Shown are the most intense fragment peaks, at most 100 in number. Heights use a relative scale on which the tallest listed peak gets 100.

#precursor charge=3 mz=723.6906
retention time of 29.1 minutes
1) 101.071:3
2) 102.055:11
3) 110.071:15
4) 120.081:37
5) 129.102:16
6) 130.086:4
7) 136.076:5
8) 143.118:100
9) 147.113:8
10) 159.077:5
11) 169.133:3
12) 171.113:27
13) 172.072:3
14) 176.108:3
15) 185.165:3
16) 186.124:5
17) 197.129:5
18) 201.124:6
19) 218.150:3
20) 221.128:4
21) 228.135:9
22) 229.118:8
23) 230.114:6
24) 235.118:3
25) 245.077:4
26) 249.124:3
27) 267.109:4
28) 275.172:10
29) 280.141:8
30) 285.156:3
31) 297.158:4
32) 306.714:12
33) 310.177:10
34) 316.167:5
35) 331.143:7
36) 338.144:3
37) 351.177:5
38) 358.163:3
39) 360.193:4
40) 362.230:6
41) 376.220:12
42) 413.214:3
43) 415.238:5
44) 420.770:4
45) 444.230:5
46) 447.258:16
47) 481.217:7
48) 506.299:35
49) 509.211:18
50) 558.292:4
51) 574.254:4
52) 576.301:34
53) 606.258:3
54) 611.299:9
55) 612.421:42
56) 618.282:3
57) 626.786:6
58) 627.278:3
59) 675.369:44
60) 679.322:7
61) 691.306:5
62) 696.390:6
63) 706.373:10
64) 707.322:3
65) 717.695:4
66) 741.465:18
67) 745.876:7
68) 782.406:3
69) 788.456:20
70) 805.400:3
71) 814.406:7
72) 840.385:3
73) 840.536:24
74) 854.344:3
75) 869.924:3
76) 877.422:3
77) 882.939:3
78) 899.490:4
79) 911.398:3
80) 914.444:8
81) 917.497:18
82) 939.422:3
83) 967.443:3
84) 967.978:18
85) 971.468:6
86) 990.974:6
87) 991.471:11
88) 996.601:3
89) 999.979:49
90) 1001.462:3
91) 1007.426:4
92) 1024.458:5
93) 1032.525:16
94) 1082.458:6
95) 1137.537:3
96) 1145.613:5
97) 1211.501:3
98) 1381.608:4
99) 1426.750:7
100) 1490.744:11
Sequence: GLGNAEHPTM[+15.9949]LDELVEATGAK [secure, 99%]
Modifications: oxidation on M10
Chemical formula: C91H149N25O34S
Monoisotopic mass: 2168.0419 Da
Precursor error: +3.7 ppm
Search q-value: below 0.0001
Species: Methanococcus maripaludis
Measured neutral mass: 2168.050 Da
Order taken from the database: G1-L2, P8-T9
Peak identities:
| m/z | ion |
|---|---|
| 102.055 | immonium E |
| 110.071 | immonium H |
| 129.102 | y1-18 |
| 130.086 | y1-17 |
| 143.118 | a2 |
| 147.113 | y1 |
| 159.077 | TG internal |
| 171.113 | b2 |
| 172.072 | GN internal |
| 201.124 | y2-17 |
| 218.150 | y2 |
| 228.135 | b3 |
| 229.118 | LD internal |
| 230.114 | ATG internal |
| 235.118 | HP internal |
| 245.077 | DE internal |
| 267.109 | EH internal |
| 275.172 | y3 |
| 280.141 | y6-17(2+) |
| 285.156 | LGN internal |
| 358.163 | LDE internal |
| 376.220 | y4 |
| 413.214 | b5 |
| 447.258 | y5 |
| 558.292 | y6-18 |
| 574.254 | PTM[+15.9949]LD internal |
| 576.301 | y6 |
| 626.786 | b12(2+) |
| 675.369 | y7 |
| 679.322 | b7 |
| 691.306 | b13(2+) |
| 745.876 | y14(2+) |
| 782.406 | y15-64(2+) |
| 788.456 | y8 |
| 805.400 | y15-18(2+) |
| 814.406 | y15(2+) |
| 869.924 | y16-18(2+) |
| 877.422 | b9 |
| 899.490 | y9-18 |
| 914.444 | y17(2+) |
| 917.497 | y9 |
| 967.978 | y19-64(2+) |
| 971.468 | y18(2+) |
| 990.974 | y19-18(2+) |
| 991.471 | y19-17(2+) |
| 999.979 | y19(2+) |
| 1007.426 | b10-17 |
| 1024.458 | b10 |
| 1032.525 | y10 |
| 1137.537 | b11 |
| 1145.613 | y11 |
| 1381.608 | b13 |
| 1426.750 | y14-64 |
| 1490.744 | y14 |

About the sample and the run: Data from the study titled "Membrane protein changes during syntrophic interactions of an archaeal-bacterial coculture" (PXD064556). Species listed for the study: Nitratidesulfovibrio vulgaris str. Hildenborough and Methanococcus maripaludis S2. Experimental condition: treatment: monoculture; material: whole cells; medium: CCMA medium, anaerobic, 37 °C; time: stationary phase. Peptides were generated by digestion with trypsin. The instrument in this experiment was Orbitrap Exploris 480; ions were fragmented by HCD.